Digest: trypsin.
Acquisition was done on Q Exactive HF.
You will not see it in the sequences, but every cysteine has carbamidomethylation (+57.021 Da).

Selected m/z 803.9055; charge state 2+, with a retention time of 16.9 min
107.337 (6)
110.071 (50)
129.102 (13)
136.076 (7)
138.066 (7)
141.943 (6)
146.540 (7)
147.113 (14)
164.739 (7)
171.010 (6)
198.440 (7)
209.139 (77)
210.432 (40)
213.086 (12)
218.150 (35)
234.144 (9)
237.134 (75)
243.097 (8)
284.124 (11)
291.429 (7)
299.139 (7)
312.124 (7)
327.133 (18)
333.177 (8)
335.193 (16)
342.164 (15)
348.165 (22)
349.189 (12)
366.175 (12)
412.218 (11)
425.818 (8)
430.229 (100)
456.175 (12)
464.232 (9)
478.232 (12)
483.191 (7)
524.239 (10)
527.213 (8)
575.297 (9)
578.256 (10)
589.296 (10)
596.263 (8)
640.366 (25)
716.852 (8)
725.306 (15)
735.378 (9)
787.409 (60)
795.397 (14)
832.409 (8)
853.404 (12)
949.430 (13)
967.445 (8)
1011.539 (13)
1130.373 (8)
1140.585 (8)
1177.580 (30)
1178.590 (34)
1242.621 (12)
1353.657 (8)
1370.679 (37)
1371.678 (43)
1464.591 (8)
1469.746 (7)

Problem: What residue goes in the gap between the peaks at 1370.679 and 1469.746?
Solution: A gap of 99.067 fits valine (V), residue mass 99.068.

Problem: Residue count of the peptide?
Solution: Its length is 14 residues.

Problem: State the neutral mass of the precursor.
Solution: (m/z − 1.00728) × 2 = 1605.796 Da.

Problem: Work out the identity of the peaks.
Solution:
110.07,H immonium
129.10,y1-H2O
147.11,y1
209.14,a2
213.09,PD internal
218.15,y2
237.13,b2
284.12,PDA internal
333.18,y3
348.17,b3-H2O
366.18,b3
412.22,y4-H2O
430.23,y4
524.24,b9-NH3++
578.26,b5-H2O
589.30,b10++
596.26,b5
640.37,y6
725.31,b6
735.38,y13++
795.40,precursor-NH3++
853.40,b7
949.43,b8-H2O
967.45,b8
1011.54,y9
1140.59,y10
1177.58,b10
1178.59,b10 M+1
1353.66,y12-NH3
1370.68,y12
1371.68,y12 M+1
1469.75,y13

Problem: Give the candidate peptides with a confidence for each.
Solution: {"HVETEEKNPLPDAK": "near certain"}

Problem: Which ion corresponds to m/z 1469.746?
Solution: For m/z 1469.746, the assignment is y13: the last 13 residues (VETEEKNPLPDAK), charge 1+.